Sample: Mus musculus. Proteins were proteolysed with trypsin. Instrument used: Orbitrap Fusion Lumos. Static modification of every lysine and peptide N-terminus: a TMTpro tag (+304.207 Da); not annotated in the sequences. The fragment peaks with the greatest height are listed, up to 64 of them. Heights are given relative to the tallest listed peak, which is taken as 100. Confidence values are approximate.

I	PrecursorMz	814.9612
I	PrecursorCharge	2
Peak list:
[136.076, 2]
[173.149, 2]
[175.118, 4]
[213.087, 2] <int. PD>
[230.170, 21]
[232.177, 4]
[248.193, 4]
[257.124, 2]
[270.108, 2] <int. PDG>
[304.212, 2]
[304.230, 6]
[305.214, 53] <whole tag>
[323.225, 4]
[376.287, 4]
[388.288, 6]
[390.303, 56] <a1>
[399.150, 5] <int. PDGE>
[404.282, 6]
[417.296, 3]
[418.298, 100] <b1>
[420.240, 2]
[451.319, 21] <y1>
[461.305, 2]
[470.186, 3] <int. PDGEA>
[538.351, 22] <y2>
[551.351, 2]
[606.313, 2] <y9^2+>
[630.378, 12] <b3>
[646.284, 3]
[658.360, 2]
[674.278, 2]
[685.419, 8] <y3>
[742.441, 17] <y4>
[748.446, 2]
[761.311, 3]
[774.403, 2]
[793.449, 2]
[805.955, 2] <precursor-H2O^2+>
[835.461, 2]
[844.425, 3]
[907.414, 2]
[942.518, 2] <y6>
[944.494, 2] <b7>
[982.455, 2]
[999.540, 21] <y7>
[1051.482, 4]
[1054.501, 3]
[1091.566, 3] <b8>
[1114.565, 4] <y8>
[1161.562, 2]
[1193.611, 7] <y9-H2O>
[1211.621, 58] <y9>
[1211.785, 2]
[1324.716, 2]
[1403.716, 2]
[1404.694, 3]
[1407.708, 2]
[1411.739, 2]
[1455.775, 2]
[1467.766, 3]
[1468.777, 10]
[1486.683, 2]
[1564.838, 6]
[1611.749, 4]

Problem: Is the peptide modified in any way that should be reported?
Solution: Negative.

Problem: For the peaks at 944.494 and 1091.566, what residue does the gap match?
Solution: The two peaks differ by 147.072; this matches phenylalanine (F), residue mass 147.068.

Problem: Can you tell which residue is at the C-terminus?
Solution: Lysine (K).

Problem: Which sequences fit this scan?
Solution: IPDGEAGFSK (confidence 99%)

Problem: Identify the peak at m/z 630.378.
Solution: m/z 630.378 represents b3, namely the first 3 residues (IPD), charge 1+.

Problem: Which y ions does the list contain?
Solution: y1, y2, y3, y4, y6, y7, y8 and y9.